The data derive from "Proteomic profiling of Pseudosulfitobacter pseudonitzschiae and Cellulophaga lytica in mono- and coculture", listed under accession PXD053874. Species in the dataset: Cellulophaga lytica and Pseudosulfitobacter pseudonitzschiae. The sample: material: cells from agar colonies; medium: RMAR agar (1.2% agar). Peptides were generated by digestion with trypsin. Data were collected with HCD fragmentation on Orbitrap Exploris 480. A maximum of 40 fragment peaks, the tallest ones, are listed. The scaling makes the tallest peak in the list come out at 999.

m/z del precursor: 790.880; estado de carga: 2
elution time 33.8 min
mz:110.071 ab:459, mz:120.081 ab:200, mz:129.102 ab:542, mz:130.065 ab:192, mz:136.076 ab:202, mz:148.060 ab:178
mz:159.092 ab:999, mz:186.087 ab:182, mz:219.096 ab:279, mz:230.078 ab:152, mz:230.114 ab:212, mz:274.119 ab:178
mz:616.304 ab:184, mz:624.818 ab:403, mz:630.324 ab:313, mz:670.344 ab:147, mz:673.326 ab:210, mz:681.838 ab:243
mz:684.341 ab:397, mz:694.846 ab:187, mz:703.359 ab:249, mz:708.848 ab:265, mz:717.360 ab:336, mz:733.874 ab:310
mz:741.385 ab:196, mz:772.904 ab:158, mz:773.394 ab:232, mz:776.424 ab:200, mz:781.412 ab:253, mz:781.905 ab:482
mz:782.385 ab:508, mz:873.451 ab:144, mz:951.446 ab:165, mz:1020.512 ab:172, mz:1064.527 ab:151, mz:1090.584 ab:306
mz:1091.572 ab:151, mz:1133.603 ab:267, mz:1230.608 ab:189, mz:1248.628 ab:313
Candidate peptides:
1. WSDKLKDFLDNAE | 0.90
Modifications: none | Protein match: Cell division protein FtsA (ftsA, F0RDT6) | Position in protein: 440-452 | Measured neutral mass: 1579.745 Da
What each peak is: {"120.08": "immonium F", "148.06": "y1", "159.09": "immonium W", "186.09": "int(NA)", "219.10": "y2", "230.08": "int(DN)", "274.12": "b2", "616.30": "b10-NH3++", "624.82": "b10++", "630.32": "b5", "673.33": "b11-NH3++", "681.84": "b11++", "708.85": "b12-NH3++", "717.36": "b12++", "741.39": "b6-NH3", "873.45": "b7", "951.45": "y8", "1020.51": "b8", "1064.53": "y9", "1133.60": "b9", "1230.61": "b10-H2O", "1248.63": "b10"}